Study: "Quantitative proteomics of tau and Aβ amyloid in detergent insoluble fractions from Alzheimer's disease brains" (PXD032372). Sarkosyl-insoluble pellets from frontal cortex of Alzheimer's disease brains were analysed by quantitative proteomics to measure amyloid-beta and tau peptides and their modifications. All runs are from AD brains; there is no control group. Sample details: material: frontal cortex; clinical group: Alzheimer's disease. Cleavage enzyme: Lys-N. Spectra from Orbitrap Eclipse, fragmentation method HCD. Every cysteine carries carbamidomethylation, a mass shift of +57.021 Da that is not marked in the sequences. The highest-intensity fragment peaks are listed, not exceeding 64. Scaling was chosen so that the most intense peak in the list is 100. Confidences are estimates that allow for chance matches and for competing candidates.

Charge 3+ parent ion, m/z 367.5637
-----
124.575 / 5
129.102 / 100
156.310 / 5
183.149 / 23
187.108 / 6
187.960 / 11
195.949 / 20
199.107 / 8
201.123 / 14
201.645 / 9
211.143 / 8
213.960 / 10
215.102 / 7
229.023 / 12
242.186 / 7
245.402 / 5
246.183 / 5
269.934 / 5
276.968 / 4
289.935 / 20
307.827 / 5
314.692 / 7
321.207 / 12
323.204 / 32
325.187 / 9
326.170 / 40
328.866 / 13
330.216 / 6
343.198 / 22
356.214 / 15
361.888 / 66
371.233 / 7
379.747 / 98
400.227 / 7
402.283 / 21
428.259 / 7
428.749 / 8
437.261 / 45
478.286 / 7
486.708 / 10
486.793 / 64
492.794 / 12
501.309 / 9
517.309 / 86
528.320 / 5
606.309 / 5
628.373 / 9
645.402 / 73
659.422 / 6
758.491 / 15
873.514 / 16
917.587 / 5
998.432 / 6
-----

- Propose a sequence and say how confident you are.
  KVDIKDRKV
Assignment confidence: 0.99

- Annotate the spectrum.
  y2 at 246.183, y3 at 402.283, y3^2 at 201.645, y4 at 517.309, y5 at 645.402, y5^2 at 323.204, y6 at 758.491, y6^2 at 379.747, y7 at 873.514, y7^2 at 437.261, y8^2 at 486.793, b3 at 343.198, b7^2 at 428.259, y5-NH3 at 628.373, y5-NH3^2 at 314.692, y6-NH3^2 at 371.233, y7-NH3^2 at 428.749, y8-NH3^2 at 478.286, b2-NH3 at 211.143, b3-H2O at 325.187, b3-NH3 at 326.170, precursor-NH3^3 at 361.888, internal-VD-CO at 187.108, internal-VD at 215.102, internal-IK at 242.186, internal-KDR at 400.227

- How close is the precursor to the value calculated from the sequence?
  Referenced to the computed m/z of 367.5644, the error is -1.9 ppm.

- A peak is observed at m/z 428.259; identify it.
  The identity of the m/z 428.259 peak is b7^2: the first 7 residues (KVDIKDR), charge 2+.

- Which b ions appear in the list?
  b3 and b7.